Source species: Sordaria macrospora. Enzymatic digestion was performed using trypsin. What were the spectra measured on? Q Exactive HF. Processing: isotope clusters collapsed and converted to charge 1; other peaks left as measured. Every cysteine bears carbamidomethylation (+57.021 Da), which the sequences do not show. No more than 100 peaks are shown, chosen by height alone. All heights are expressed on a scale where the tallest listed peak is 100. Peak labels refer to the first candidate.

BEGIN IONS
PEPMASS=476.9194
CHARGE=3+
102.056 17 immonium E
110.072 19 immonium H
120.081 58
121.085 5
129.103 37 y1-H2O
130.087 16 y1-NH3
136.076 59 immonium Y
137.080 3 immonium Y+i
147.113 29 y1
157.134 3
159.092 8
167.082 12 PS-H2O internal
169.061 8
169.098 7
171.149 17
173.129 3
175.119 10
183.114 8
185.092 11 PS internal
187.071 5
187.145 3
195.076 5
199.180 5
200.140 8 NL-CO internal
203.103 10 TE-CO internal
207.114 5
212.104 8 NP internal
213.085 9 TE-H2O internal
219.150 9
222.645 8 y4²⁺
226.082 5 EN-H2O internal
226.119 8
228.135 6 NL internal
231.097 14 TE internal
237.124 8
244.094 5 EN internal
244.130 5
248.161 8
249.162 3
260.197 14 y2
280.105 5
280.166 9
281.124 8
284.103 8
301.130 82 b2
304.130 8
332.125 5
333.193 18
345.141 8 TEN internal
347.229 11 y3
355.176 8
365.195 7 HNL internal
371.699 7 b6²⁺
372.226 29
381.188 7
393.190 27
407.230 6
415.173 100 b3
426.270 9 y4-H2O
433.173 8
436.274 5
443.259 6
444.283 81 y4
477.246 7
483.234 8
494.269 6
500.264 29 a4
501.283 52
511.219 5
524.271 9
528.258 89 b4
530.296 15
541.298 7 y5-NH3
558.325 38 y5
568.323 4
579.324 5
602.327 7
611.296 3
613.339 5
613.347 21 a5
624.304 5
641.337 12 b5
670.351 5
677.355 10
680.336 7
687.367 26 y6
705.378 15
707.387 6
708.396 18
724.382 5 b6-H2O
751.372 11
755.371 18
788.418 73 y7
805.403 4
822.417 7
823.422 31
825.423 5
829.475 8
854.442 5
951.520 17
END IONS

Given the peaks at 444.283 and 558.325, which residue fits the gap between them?
Here the gap is 114.042, a match for asparagine (N) with its residue mass of 114.043.

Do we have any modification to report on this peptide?
None.

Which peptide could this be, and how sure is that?
YHNLITENPSLK 99%

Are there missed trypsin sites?
There are none.

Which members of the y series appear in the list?
y1, y2, y3, y4, y5, y6 and y7.

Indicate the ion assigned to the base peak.
The signal at m/z 415.173 is annotated b3: the first 3 residues (YHN), charge 1+.

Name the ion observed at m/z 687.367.
The signal at m/z 687.367 corresponds to y6, namely the last 6 residues (ENPSLK), charge 1+.